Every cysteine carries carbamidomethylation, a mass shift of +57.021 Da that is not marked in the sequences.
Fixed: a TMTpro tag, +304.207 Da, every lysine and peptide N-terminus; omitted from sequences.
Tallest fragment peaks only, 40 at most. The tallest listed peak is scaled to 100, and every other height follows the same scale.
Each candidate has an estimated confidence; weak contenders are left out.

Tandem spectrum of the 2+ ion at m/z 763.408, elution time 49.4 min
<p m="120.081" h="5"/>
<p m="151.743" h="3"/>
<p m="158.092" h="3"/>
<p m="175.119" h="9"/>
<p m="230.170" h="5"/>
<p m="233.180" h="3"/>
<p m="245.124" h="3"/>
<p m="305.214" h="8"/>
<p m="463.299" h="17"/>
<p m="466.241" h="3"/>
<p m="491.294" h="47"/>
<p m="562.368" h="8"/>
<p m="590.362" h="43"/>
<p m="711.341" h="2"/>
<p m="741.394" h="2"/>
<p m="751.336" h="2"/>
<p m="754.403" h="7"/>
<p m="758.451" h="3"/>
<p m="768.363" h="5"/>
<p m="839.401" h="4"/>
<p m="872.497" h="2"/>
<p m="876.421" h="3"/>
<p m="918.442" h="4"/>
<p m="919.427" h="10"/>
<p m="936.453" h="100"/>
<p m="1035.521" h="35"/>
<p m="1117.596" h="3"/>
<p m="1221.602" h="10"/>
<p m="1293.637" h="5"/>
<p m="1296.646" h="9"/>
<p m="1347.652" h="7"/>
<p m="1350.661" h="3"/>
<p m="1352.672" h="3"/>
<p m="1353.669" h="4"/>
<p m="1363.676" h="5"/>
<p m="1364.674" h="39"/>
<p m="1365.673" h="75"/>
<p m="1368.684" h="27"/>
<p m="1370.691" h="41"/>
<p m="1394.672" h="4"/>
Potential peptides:
1. WVPAGGSTGFSR: 0.99
Calculated monoisotopic mass: 1524.8010 Da; Explained intensity: 57%; Bond coverage: 9 of 11; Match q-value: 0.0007; Source protein: Protein enabled homolog (Enah, Q03173); Organism: Mus musculus; Neutral mass: 1524.801 Da
Peaks accounted for:
<p m="120.081" h="5"/> "Imm-F"
<p m="151.743" h="3"/> "?"
<p m="158.092" h="3"/> "y1-NH3"
<p m="175.119" h="9"/> "y1"
<p m="230.170" h="5"/> "?"
<p m="233.180" h="3"/> "?"
<p m="245.124" h="3"/> "y2-NH3"
<p m="305.214" h="8"/> "cleaved tag"
<p m="463.299" h="17"/> "a1"
<p m="466.241" h="3"/> "y4"
<p m="491.294" h="47"/> "b1"
<p m="562.368" h="8"/> "a2"
<p m="590.362" h="43"/> "b2"
<p m="711.341" h="2"/> "y7"
<p m="741.394" h="2"/> "?"
<p m="751.336" h="2"/> "y8-NH3"
<p m="754.403" h="7"/> "p-H2O++"
<p m="758.451" h="3"/> "b4"
<p m="768.363" h="5"/> "y8"
<p m="839.401" h="4"/> "y9"
<p m="872.497" h="2"/> "b6"
<p m="876.421" h="3"/> "?"
<p m="918.442" h="4"/> "y10-H2O"
<p m="919.427" h="10"/> "y10-NH3"
<p m="936.453" h="100"/> "y10"
<p m="1035.521" h="35"/> "y11"
<p m="1117.596" h="3"/> "b9"
<p m="1221.602" h="10"/> "?"
<p m="1293.637" h="5"/> "?"
<p m="1296.646" h="9"/> "?"
<p m="1347.652" h="7"/> "?"
<p m="1350.661" h="3"/> "?"
<p m="1352.672" h="3"/> "?"
<p m="1353.669" h="4"/> "?"
<p m="1363.676" h="5"/> "?"
<p m="1364.674" h="39"/> "?"
<p m="1365.673" h="75"/> "?"
<p m="1368.684" h="27"/> "?"
<p m="1370.691" h="41"/> "?"
<p m="1394.672" h="4"/> "?"

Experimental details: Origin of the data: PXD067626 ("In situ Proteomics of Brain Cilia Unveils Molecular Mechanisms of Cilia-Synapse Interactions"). Derived from Mus musculus. Digest: trypsin. These are HCD spectra.